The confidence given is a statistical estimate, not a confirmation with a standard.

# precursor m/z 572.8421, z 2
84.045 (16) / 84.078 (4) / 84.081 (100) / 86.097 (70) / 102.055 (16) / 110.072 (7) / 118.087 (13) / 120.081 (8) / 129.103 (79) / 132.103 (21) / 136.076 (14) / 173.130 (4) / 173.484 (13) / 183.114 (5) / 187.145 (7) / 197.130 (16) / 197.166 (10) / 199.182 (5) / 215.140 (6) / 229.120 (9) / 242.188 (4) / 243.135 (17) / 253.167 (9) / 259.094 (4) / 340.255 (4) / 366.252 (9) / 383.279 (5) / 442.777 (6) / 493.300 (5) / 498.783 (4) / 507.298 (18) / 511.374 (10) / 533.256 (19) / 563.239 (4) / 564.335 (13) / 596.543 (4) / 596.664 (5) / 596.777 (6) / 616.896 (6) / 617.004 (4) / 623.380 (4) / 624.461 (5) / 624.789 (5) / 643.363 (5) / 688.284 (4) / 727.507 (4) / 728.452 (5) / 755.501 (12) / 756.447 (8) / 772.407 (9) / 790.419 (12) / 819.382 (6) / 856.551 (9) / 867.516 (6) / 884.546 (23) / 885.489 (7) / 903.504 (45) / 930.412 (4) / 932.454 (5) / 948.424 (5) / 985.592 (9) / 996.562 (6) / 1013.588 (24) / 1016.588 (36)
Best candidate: KLIRLMEEI
Chance of being right: 0.99
Modifications: none; Molecular formula: C51H93N13O14S; Monoisotopic mass: 1143.6686 Da; Mass error: +0.9 ppm; Bonds covered: 8 of 8; From protein: Probable ATP-dependent RNA helicase DDX5 (DDX5, P17844); Position in protein: 328-336; Neutral mass: 1143.670 Da; Stretches of unproven order: none
Labelled peaks:
- imm(K-NH3), 84.08
- imm(L/I), 86.10
- y7+, 903.50
- y8+, 1016.59
- b8+, 1013.59
- b7+, 884.55
- y1+, 132.10
- b8++, 507.30
- y2-H2O+, 243.14
- imm(E), 102.06
- imm(E-H2O), 84.05
- prec-NH3++, 564.34
- y6+, 790.42
- b6+, 755.50
- b4+, 511.37
- y6-H2O+, 772.41
- a7+, 856.55
- a8+, 985.59
- y7-H2O+, 885.49
- b7++, 442.78
- b7-NH3+, 867.52
- b8-NH3+, 996.56
- b5+, 624.46
- int LIR, 383.28
- b2+, 242.19
- b8-NH3++, 498.78
- int EE, 259.09
- a6+, 727.51

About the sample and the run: The sample derives from Homo sapiens. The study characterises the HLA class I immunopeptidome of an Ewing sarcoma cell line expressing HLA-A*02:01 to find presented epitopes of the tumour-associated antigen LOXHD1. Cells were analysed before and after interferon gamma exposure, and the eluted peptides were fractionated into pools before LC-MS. HLA-I complexes from SK-N-MC/HLA-A*02:01 cells were immunoprecipitated (bb7.2 then w6/32) and acid-eluted. Peptides were fractionated on monolithic C18 RP-HPLC into pools, then analysed label-free on an Orbitrap Fusion. Sample details: run type: fraction series; strain: SK-N-MC expressing HLA-A*02:01; material: cells; health: Ewing sarcoma; treatment: interferon gamma; dose: 100 IU/mL; time: 24 h; extract: HLA class I peptides (bb7.2 immunoprecipitation); fraction: 8. Digestion enzyme: none used. Which instrument and fragmentation? Orbitrap Fusion and HCD.